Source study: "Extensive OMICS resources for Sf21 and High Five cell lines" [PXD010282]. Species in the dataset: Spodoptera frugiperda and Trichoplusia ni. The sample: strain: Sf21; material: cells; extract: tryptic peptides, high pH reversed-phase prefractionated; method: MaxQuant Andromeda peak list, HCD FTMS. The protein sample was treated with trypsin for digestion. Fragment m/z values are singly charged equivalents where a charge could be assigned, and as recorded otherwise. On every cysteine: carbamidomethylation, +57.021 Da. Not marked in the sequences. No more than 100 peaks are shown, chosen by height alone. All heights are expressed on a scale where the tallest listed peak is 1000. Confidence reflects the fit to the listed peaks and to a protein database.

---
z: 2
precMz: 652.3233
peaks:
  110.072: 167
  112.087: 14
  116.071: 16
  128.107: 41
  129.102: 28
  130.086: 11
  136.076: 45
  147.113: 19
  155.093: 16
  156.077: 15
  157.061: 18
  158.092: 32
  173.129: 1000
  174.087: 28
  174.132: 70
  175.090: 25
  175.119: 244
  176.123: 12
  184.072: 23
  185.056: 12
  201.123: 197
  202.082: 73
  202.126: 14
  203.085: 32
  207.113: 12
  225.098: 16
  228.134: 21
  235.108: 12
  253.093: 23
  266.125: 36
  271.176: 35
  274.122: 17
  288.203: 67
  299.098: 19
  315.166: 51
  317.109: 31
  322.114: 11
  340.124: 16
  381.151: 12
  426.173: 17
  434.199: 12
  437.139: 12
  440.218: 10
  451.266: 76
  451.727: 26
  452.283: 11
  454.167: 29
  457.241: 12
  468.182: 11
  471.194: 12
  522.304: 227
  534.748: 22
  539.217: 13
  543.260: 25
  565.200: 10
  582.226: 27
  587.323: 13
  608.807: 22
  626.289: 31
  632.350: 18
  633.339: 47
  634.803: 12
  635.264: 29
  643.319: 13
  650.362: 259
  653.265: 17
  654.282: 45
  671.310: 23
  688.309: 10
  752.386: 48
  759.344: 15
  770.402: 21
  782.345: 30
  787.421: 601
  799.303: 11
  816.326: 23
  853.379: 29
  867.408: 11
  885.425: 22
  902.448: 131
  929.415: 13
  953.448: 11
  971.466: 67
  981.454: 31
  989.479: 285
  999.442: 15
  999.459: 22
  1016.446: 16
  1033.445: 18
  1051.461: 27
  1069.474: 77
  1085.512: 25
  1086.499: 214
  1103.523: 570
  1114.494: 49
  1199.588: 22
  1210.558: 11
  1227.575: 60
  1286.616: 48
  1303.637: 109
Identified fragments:
175.119,y1 +R
288.203,y2 +L
451.266,y3 +Y
522.304,y4 +A
650.362,y5 +Q
787.421,y6 +H
902.448,y7 +D
451.727,y7++
989.479,y8 +S
1103.523,y9 +N
608.807,y10++ +I
201.123,b2 +SI
315.166,b3 +N
654.282,b6 +SDH
782.345,b7 +Q
853.379,b8 +A
1016.446,b9 +Y
158.092,y1-NH3
271.176,y2-NH3
633.339,y5-NH3
885.425,y7-NH3
971.466,y8-H2O
1085.512,y9-H2O
1086.499,y9-NH3
543.260,y9-H2O++
1199.588,y10-NH3
173.129,a2
626.289,a6
643.319,precursor-H2O++
1303.637,precursor
174.087,internal NS-CO
184.072,internal NS-H2O
202.082,internal NS
207.113,internal AY-CO
225.098,internal DH-CO
228.134,internal IN
235.108,internal AY
253.093,internal DH
266.125,internal HQ
299.098,internal NSD-H2O
317.109,internal NSD
322.114,internal SDH-H2O
340.124,internal SDH
381.151,internal DHQ
454.167,internal NSDH
468.182,internal SDHQ
110.072,immonium H
112.087,immonium R-NH3
136.076,immonium Y
174.132,a2 13C
176.123,y1 13C
202.126,b2 13C
Possible identities:
* SINSDHQAYLR | 0.99
Theoretical neutral mass: 1302.6317 Da
Mass error: +0.3 ppm
Matched intensity: 83%
Backbone bonds with an ion: 10 of 10
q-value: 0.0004
Protein: SFRICE_016790 (LOC118277087, A0A2H1WSX9)
Residues: 22-32
Residues the ladder does not order: none